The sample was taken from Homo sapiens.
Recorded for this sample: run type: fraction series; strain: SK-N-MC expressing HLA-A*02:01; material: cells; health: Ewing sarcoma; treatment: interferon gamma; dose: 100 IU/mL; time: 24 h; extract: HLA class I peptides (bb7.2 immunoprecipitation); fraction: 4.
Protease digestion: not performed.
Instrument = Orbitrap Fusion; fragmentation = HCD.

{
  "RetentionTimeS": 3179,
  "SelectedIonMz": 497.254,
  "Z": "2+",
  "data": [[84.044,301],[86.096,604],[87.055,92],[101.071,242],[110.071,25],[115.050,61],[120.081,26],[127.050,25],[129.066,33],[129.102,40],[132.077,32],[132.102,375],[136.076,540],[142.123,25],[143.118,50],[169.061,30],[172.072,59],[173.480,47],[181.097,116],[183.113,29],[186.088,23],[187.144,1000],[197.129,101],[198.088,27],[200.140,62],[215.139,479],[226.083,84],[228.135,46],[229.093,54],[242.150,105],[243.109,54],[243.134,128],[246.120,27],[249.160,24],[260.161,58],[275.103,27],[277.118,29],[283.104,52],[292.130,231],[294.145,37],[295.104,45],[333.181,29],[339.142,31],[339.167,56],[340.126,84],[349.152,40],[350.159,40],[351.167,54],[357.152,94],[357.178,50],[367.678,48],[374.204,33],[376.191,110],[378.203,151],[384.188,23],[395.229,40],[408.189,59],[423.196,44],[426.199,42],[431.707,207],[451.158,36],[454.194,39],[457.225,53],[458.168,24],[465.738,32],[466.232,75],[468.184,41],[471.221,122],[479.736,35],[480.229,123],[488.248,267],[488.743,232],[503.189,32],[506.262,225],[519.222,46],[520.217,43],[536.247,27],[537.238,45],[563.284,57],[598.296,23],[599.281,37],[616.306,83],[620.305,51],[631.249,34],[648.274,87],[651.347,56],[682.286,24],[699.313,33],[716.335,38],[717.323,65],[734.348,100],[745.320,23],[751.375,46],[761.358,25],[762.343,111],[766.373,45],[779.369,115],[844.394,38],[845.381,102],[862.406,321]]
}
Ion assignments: 84.04 = immonium Q-17, 86.10 = immonium L/I, 87.06 = immonium N, 101.07 = immonium Q, 115.05 = int. GG, 132.10 = y1, 136.08 = immonium Y, 172.07 = int. GN, 186.09 = int. QG, 187.14 = a2, 197.13 = b2-18, 215.14 = b2, 229.09 = int. GGN, 242.15 = y2-18, 243.11 = int. NQ, 243.13 = y2-17, 260.16 = y2, 292.13 = int. YQ, 349.15 = int. YQG, 357.15 = int. QGGN, 357.18 = y3-17, 374.20 = y3, 378.20 = b3, 471.22 = y5-17, 488.25 = y5, 488.74 = precursor-17(2+), 506.26 = b4, 563.28 = b5, 599.28 = y6-17, 616.31 = y6, 620.31 = b6, 716.34 = b7-18, 717.32 = b7-17, 734.35 = b7, 762.34 = y7-17, 779.37 = y7, 844.39 = b8-18, 845.38 = b8-17, 862.41 = b8
Best hit: TLYQGGNQL
How sure: 99%
Formula: C43H68N12O15; Theoretical neutral mass: 992.4927 Da; Cleavages seen: 7 of 8; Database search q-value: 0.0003; Measured neutral mass: 992.493 Da; Stretches of unproven order: T1-L2